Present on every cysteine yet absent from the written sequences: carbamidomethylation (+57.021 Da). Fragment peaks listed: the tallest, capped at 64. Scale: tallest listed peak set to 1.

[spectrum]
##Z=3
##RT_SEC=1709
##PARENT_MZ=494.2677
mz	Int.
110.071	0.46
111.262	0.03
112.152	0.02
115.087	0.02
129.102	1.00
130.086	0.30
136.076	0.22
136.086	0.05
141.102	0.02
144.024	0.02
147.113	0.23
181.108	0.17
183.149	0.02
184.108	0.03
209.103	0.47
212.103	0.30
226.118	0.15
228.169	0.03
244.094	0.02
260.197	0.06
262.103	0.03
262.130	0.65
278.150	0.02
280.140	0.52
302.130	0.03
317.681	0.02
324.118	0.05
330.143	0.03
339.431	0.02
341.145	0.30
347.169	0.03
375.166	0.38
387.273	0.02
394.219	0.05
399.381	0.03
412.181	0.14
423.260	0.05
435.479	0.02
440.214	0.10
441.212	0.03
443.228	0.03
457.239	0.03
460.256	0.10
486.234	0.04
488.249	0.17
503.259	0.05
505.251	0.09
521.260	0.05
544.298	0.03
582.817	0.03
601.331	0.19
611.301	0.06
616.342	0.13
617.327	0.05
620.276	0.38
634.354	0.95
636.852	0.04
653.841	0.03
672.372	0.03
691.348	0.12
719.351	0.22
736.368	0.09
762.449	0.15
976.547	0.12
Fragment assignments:
m/z 147.11: y1 +K
m/z 260.20: y2 +L
m/z 423.26: y3 +Y
m/z 634.35: y5 +PN
m/z 317.68: y5^2+
m/z 762.45: y6 +K
m/z 976.55: y8 +DV
m/z 601.33: y10^2+ +PQ
m/z 636.85: y11^2+ +A
m/z 672.37: y12^2+ +A
m/z 209.10: b2 +HA
m/z 280.14: b3 +A
m/z 505.25: b5 +PQ
m/z 620.28: b6 +D
m/z 719.35: b7 +V
m/z 611.30: b11^2+
m/z 129.10: y1-H2O
m/z 130.09: y1-NH3
m/z 617.33: y5-NH3
m/z 544.30: y9-NH3^2+
m/z 262.13: b3-H2O
m/z 302.13: b6-NH3^2+
m/z 521.26: b10-NH3^2+
m/z 181.11: a2
m/z 691.35: a7
m/z 184.11: PN-CO internal
m/z 212.10: PN internal
m/z 226.12: PQ internal
m/z 228.17: VK internal
m/z 244.09: QD internal
m/z 341.15: PQD internal
m/z 375.17: PNY internal
m/z 412.18: APQD internal
m/z 440.21: PQDV internal
m/z 488.25: PNYL internal
m/z 503.26: KPNY internal
m/z 110.07: imm(H)
m/z 136.08: imm(Y)
Potential peptides:
1. HAAPQDVKPNYLK, probability 99%
Mods: none; Elemental formula: C67H105N19O19; Calculated mass: 1479.7834 Da; Precursor mass error: -1.4 ppm; Share of listed intensity explained: 89%; Protein: MMS19 nucleotide excision repair protein homolog (MMS19, Q96T76); Species: Homo sapiens; Residues whose order the peaks leave open: P4-Q5, P9-N10

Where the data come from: Sample organism: Homo sapiens. Precursor fragmentation: HCD.